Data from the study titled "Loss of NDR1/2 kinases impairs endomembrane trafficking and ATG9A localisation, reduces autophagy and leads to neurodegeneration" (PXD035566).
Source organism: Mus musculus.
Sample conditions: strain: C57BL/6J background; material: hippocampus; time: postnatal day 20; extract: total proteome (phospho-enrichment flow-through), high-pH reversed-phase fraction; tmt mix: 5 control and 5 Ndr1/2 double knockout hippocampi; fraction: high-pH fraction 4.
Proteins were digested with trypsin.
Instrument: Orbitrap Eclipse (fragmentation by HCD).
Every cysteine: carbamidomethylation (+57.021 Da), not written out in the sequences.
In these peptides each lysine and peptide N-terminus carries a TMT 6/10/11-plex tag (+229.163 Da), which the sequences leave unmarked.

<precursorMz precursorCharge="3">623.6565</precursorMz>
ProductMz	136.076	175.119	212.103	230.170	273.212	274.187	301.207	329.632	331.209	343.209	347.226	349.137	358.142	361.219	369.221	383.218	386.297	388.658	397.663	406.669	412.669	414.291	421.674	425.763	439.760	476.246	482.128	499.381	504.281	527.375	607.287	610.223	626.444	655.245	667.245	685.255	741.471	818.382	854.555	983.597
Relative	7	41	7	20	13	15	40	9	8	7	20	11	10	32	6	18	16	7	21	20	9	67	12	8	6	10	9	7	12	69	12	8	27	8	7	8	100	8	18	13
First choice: none found